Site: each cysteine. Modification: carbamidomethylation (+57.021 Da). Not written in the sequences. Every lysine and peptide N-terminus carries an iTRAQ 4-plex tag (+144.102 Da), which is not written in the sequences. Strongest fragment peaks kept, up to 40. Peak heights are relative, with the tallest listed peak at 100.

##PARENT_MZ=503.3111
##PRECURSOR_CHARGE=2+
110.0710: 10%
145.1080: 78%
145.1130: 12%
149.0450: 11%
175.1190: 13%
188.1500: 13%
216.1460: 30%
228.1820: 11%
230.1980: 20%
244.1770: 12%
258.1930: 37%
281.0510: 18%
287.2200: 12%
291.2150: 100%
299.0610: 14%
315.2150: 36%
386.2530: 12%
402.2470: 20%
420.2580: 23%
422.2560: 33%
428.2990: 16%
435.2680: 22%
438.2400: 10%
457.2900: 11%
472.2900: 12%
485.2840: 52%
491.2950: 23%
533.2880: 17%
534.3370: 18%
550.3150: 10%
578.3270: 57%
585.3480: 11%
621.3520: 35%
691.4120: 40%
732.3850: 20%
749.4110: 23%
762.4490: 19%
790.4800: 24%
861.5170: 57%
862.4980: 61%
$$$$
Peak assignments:
- y1, 291.22
- y2, 420.26
- y3, 491.30
- y4, 578.33
- y5, 691.41
- y6, 790.48
- b1, 216.15
- b2, 315.22
- b3, 428.30
- y2-H2O, 402.25
- a1, 188.15
- a2, 287.22
- tag ion, 145.11
Best hit: AVLSAEK
Confidence: very high, 99%
Lower-ranked matches: none found
Matched intensity: 45%
Bonds covered: 6 of 6
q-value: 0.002
Precursor neutral mass: 1004.608 Da
Order not shown by the fragments: none

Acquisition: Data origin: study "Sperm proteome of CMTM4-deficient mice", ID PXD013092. The origin of the sample is Mus musculus. Recorded for this sample: material: sperm; itraq mix: Cmtm4 knockout and wild type. Enzyme used for proteolysis: trypsin. The mass spectrometer used for acquisition was Q Exactive.